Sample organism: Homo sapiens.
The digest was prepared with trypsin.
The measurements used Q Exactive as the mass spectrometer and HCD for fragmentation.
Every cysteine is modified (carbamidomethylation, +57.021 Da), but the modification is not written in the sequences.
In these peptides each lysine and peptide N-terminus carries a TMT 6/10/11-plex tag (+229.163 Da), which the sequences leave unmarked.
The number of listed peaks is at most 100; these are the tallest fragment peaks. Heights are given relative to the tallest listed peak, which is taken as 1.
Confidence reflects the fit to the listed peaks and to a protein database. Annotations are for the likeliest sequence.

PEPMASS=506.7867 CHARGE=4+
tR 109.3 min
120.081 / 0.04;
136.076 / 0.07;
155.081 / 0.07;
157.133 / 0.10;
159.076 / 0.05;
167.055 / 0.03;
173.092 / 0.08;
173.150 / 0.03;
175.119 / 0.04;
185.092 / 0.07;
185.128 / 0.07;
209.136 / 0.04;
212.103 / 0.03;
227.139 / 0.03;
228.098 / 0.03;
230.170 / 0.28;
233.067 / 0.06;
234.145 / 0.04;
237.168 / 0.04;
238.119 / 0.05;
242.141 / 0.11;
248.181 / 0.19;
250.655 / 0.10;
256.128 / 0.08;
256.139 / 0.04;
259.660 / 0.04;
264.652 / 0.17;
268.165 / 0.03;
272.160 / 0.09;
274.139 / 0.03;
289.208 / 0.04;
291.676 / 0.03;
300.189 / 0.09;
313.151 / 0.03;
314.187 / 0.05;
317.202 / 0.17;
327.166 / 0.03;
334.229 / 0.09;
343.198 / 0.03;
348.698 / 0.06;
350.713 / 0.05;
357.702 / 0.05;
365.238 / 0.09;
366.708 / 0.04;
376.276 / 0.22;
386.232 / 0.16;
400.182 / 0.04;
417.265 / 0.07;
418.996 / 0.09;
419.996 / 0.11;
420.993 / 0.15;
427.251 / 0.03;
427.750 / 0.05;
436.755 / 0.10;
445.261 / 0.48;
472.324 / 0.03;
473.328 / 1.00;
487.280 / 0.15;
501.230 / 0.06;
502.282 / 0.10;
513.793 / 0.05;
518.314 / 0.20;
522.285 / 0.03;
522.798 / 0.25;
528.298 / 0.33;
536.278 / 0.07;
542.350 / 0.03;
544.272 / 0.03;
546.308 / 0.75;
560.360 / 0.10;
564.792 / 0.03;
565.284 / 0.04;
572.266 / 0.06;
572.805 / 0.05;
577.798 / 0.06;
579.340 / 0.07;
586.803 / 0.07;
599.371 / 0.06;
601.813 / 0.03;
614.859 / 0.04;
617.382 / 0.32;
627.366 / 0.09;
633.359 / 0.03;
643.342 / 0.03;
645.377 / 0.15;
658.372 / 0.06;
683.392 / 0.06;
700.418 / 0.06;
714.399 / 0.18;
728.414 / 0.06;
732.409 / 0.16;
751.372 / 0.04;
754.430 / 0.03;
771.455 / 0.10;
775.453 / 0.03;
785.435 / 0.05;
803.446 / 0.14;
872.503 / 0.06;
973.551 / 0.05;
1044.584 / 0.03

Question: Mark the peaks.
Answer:
- 155.08: int(AT-H2O)
- 157.13: int(AI-CO)
- 159.08: int(SA)
- 173.09: int(AT)
- 185.09: int(SP)
- 185.13: int(AI)
- 230.17: intact tag
- 237.17: y2^2+
- 256.13: int(ATT-H2O)
- 272.16: int(SAI)
- 274.14: int(ATT)
- 289.21: a1
- 300.19: y4-H2O^2+
- 317.20: b1
- 343.20: int(SAIA)
- 376.28: y1
- 417.27: a2
- 427.25: b2-H2O
- 445.26: b2
- 473.33: y2
- 502.28: parent-H2O^4+
- 518.31: a3
- 528.30: b3-H2O
- 542.35: y3-H2O
- 546.31: b3
- 560.36: y3
- 599.37: y4-H2O
- 617.38: y4
- 627.37: b4-H2O
- 645.38: b4
- 700.42: y5-CH4SO
- 714.40: b5-H2O
- 732.41: b5
- 771.46: y6-CH4SO
- 775.45: a6
- 785.44: b6-H2O
- 803.45: b6
- 872.50: y7-CH4SO
- 973.55: y8-CH4SO
- 1044.58: y9-CH4SO

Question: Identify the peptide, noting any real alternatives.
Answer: SQTVSAIATTAM[Oxidation]GSPK - 90%